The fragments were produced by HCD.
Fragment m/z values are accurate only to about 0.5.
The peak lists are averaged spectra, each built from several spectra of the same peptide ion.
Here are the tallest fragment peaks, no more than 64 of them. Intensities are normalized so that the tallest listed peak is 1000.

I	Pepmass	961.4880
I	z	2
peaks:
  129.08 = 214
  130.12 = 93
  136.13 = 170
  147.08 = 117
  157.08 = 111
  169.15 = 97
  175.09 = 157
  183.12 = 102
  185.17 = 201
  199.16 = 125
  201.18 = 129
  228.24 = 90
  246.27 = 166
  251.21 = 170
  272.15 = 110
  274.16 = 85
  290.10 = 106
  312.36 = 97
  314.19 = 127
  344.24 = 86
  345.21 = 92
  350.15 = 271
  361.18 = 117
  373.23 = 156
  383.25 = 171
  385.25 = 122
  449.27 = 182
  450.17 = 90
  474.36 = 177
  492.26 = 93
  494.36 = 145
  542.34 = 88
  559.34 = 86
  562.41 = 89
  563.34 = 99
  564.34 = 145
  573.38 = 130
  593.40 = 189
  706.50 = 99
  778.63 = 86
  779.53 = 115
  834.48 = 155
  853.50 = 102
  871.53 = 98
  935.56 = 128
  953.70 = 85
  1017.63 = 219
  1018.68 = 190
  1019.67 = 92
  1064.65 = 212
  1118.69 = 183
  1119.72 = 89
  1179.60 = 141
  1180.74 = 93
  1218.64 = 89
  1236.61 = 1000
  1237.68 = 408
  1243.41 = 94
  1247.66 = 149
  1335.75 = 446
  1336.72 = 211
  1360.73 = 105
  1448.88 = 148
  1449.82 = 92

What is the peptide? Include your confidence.
IAEC[Carbamidomethyl]LVGDETGAIVFTAR
Chance of being right: 0.99
Close rivals: none

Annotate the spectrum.
a2 or y1-H2O at 157.08 | y1 at 175.09 | b2 at 185.17 | y2-H2O at 228.24 | y2 at 246.27 | b3 at 314.19 | b4 at 474.36 | y4 at 494.36 | a5 at 559.34 | y5 at 593.40 | y6 at 706.50 | y8 at 834.48 | y9 at 935.56 | y10 at 1064.65 | y11 at 1179.60 | y11 13C at 1180.74 | y12-H2O at 1218.64 | y12 at 1236.61 | y12 13C at 1237.68 | y13 at 1335.75 | y13 13C at 1336.72 | y14 at 1448.88 | y14 13C at 1449.82

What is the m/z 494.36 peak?
Ion: y4. m/z: 494.36. Corresponds to the last 4 residues (FTAR), charge 1+.

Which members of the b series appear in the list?
b2, b3 and b4.

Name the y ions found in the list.
y1, y2, y4, y5, y6, y8, y9, y10, y11, y12, y13 and y14.